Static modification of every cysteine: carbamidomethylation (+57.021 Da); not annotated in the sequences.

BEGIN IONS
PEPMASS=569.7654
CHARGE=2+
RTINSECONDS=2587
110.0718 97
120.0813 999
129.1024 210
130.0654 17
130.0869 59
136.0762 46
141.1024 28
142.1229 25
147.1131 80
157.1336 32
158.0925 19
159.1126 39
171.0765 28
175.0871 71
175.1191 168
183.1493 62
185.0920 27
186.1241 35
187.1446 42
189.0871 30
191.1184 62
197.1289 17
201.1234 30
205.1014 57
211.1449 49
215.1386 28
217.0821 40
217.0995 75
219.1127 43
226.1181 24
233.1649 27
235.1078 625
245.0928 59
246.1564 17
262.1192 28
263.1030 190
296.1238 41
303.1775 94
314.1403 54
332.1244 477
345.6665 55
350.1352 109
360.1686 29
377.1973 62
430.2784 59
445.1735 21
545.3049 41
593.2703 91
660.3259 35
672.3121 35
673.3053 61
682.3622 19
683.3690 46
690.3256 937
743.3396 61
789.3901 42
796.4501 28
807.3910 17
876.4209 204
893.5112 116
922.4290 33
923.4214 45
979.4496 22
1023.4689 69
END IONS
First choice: DFSVPSEMAR
Confidence: 0.99
Mods: none; Calculated mass: 1137.5125 Da; Explained intensity: 67%; Bond coverage: 7 of 9; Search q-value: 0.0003; Protein match: Lipoprotein (TPE_2711, S6A292); Location: 95-104; Residues the ladder does not order: D1-F2, S6-E7
Fragment assignments: 120.0813 imm F, 690.3256 y6, 235.1078 a2, 332.1244 b3-H2O, 876.4209 y8, 263.1030 b2, 175.1191 y1, 350.1352 b3, 593.2703 y5, 377.1973 y3, 245.0928 b2-H2O, 345.6665 y6^2, 789.3901 y7, 217.0821 internal SE, 672.3121 y6-H2O, 189.0871 internal SE-CO, 360.1686 y3-NH3, 185.0920 internal PS, 445.1735 internal PSEM, 158.0925 y1-NH3, 197.1289 internal VP, 246.1564 y2
Probably co-isolated: ITDFDDLAAR (2+), giving 215.1386 b2, 430.2784 y4, 545.3049 y5, 922.4290 y8, 1023.4689 y9

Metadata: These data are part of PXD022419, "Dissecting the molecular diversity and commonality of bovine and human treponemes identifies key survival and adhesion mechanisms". Proteins were digested with trypsin. Mass spectrometer used: Q Exactive.